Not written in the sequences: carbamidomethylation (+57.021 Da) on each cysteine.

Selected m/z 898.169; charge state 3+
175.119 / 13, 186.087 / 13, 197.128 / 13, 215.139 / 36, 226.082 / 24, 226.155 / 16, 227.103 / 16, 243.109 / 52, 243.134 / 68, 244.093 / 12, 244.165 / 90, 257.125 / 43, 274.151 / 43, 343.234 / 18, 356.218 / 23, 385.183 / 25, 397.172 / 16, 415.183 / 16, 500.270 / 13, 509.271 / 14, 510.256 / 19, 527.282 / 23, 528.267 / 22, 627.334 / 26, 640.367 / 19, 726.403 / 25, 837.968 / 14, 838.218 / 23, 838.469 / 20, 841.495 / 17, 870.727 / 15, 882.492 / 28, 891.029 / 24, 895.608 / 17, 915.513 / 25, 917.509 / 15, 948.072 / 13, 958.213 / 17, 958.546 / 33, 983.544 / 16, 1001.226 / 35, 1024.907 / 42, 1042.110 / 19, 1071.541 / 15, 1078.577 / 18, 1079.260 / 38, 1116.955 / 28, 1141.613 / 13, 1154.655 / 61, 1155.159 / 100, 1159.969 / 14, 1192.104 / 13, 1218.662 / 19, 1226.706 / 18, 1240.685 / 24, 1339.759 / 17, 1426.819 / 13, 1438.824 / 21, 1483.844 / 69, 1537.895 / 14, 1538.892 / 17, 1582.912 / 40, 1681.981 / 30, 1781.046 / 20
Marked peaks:
244.165 → y2
343.234 → y3
895.608 → y8
1226.706 → y11
1426.819 → y13
1483.844 → y14
1582.912 → y15
1681.981 → y16
841.495 → y16²⁺
1781.046 → y17
891.029 → y17²⁺
1154.655 → y22²⁺
257.125 → b3
385.183 → b4
226.155 → y2-H2O
415.183 → int. PEST
528.267 → int. PESTI
627.334 → int. PESTIV
1155.159 → y22²⁺+i
Likeliest peptide: AANQPESTIVVVGTVTDDARLLVVPK (very likely, 90%)
Modified residues: none
Calculated monoisotopic mass: 2691.4807 Da
Matched intensity: 40%
Bond coverage: 11 of 25
Measured neutral mass: 2691.485 Da
Residues the ladder does not order: A1-N3, P5-I9, T14-V15, T16-D18, A19-V23, P25-K26

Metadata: Biological source: Drosophila melanogaster. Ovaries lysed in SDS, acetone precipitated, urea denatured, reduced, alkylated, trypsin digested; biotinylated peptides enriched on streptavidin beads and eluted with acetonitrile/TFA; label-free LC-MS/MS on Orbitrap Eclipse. Sample details: material: ovary; genotype: transgenic Zucchini-TurboID; treatment: bait: Zucchini-TurboID; extract: streptavidin-enriched biotinylated peptides. Digest: trypsin. The spectra come from Orbitrap Eclipse, and fragmentation was by HCD.